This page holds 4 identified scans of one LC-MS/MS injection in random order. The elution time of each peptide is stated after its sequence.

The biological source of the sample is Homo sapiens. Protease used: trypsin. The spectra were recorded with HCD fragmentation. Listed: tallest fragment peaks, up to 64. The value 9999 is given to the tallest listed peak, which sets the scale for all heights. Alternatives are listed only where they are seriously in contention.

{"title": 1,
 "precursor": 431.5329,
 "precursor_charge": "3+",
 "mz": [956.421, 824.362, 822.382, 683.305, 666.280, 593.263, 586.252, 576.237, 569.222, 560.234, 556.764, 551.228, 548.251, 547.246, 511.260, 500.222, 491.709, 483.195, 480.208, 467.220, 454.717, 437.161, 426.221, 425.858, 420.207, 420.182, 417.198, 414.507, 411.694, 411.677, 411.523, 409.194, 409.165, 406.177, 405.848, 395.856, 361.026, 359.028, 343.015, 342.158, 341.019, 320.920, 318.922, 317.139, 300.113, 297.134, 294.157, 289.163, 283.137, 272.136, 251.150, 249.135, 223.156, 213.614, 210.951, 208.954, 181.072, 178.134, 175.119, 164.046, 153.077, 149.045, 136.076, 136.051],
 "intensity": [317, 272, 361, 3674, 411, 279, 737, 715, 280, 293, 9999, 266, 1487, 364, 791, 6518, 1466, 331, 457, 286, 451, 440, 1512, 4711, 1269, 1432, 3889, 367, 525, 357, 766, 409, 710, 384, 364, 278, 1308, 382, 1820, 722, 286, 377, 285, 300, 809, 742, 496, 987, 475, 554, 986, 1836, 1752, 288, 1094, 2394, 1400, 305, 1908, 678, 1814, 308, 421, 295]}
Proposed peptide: (carb)-HLC(cam)RPC(cam)HNR, probability 0.99
Peak annotations: a1 at 153.077, y1 at 175.119, b1 at 181.072, y3(2+) at 213.614, y2-NH3 at 272.136, y2 at 289.163, b2 at 294.157, b4-NH3(2+) at 297.134, internal C(cam)R at 317.139, y5(2+) at 342.158, y3-NH3 at 409.194, y6-NH3(2+) at 411.694, y6(2+) at 420.207, precursor-NH3(3+) at 425.858, y3 at 426.221, y7-NH3(2+) at 491.709, y7(2+) at 500.222, y8-NH3(2+) at 548.251, b8-NH3(2+) at 551.228, y8(2+) at 556.764, y4-NH3 at 569.222, y4 at 586.252, b4-NH3 at 593.263, y5-NH3 at 666.280, y5 at 683.305, y6-NH3 at 822.382
tR = 10.2 min

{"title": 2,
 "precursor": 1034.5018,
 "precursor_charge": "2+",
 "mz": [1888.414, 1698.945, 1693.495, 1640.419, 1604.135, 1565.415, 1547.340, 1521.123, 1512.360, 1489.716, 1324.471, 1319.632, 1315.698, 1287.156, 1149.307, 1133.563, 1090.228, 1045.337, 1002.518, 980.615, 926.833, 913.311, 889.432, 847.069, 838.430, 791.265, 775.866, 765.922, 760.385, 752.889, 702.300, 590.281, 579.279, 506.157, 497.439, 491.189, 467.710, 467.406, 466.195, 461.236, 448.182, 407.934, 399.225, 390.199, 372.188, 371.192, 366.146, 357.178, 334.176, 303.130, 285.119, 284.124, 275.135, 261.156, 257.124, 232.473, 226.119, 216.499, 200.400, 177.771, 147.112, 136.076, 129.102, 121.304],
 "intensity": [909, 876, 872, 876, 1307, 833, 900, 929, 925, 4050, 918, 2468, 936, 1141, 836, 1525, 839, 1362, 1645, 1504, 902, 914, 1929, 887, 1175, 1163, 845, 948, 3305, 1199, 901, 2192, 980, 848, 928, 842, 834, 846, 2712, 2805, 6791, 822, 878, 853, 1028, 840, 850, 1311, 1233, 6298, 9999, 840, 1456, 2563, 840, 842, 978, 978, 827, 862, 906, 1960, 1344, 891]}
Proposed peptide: (carb)-TGTYIGIDAMLEGLEAENK, probability 0.99
Peak annotations: y1-H2O at 129.102, immonium Y at 136.076, y1 at 147.112, y2 at 261.156, a3 at 275.135, b3-H2O at 285.119, b3 at 303.130, internal YIG at 334.176, internal GIDA at 357.178, internal GLEA at 371.192, y3-H2O at 372.188, y3 at 390.199, internal IGID at 399.225, b4-H2O at 448.182, y4 at 461.236, b4 at 466.195, b5 at 579.279, y5 at 590.281, y7 at 760.385, y8 at 889.432, y9 at 1002.518, y10 at 1133.563, y12 at 1319.632, y14 at 1489.716
tR = 79.9 min

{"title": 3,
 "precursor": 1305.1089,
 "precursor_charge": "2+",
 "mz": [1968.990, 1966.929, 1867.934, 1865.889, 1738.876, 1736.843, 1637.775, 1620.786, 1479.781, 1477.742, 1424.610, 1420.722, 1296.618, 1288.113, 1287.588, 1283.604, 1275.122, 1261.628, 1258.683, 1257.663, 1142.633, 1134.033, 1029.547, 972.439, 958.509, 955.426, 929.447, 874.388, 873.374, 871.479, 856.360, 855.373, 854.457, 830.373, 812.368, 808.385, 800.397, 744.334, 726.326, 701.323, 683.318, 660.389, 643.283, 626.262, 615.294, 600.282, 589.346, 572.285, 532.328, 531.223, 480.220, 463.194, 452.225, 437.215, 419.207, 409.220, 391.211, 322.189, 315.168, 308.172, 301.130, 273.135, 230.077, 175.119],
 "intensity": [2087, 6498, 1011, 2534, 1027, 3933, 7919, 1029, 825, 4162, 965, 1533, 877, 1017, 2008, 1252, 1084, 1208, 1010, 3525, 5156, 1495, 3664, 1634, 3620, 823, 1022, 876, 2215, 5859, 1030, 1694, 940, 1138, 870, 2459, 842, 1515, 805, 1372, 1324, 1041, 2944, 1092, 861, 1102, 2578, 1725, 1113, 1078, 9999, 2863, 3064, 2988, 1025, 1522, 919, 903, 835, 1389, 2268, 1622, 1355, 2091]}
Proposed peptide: (carb)-EGLHYTEVC(cam)GYDIASPNAGPLFR, probability 0.99
Peak annotations: y1 at 175.119, b2 at 230.077, internal HY-CO at 273.135, internal HY at 301.130, internal GLH at 308.172, a3 at 315.168, y2 at 322.189, internal PNAGP at 437.215, a4 at 452.225, b4 at 480.220, internal HYTE at 531.223, y4 at 532.328, y5 at 589.346, b5 at 643.283, y6 at 660.389, b6-H2O at 726.326, b6 at 744.334, y8-NH3 at 854.457, y8 at 871.479, b7 at 873.374, y9 at 958.509, b8 at 972.439, y10 at 1029.547, y20(2+) at 1134.033, y11 at 1142.633, y12 at 1257.663, y13 at 1420.722, y14 at 1477.742, y15 at 1637.775, y16 at 1736.843, y17 at 1865.889, y18 at 1966.929
tR = 62.8 min

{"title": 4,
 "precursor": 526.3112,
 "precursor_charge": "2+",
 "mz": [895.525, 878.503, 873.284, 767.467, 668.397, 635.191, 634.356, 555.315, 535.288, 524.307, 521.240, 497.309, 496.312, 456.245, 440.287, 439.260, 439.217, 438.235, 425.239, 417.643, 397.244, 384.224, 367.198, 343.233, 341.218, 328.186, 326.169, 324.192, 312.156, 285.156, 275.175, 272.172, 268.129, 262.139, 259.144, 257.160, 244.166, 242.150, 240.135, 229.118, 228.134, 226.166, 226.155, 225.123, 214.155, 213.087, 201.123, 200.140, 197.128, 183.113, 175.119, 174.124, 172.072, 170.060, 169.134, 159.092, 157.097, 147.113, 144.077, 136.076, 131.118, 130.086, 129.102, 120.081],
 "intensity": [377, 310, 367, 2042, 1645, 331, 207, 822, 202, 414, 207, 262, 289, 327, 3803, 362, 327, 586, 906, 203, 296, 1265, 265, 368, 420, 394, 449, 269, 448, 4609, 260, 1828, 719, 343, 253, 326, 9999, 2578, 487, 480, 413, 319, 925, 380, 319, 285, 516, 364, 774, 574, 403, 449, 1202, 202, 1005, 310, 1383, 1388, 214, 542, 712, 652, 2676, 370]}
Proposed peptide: (carb)-LQVLDPVPK, probability 0.99
Peak annotations: a1 at 129.102, y1-NH3 at 130.086, y1 at 147.113, b1 at 157.097, internal PV-CO at 169.134, internal PV at 197.128, internal QV-CO at 200.140, internal LD-CO at 201.123, internal DP at 213.087, y2-H2O at 226.155, internal QV at 228.134, internal LD at 229.118, y2 at 244.166, a2 at 257.160, b2-NH3 at 268.129, b2 at 285.156, internal DPV at 312.156, internal LDP at 326.169, internal VLD at 328.186, internal QVL at 341.218, y3 at 343.233, b3-NH3 at 367.198, b3 at 384.224, internal VLDP at 425.239, y8-H2O(2+) at 439.260, y4 at 440.287, internal QVLD at 456.245, b4 at 497.309, y5 at 555.315, y6 at 668.397, y7 at 767.467, y8-NH3 at 878.503, y8 at 895.525
tR = 57.2 min